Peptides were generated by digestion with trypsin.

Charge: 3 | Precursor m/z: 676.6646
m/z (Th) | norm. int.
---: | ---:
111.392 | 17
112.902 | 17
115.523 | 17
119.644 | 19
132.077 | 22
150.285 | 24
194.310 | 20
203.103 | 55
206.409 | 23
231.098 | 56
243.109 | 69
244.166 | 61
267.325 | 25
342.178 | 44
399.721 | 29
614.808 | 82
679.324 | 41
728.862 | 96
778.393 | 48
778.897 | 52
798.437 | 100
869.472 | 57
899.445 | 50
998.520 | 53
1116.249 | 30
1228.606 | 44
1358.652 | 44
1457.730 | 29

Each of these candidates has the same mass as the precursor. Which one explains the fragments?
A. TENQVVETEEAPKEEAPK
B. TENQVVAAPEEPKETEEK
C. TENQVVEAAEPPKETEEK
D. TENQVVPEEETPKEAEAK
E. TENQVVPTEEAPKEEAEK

(A)
How many b and y ions does each candidate match? 12 for A, 6 for B, 8 for C, 5 for D and 5 for E.

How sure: high
Ions assigned:
a_2 203.103
b_2 231.098
internal-NQ 243.109
y_2 244.166
internal-NQV 342.178
y_7²⁺ 399.721
y_11²⁺ 614.808
y_12²⁺ 679.324
y_13²⁺ 728.862
y_14²⁺ 778.393
y_14²⁺ M+1 778.897
y_7 798.437
y_8 869.472
y_16²⁺ 899.445
y_9 998.520
y_11 1228.606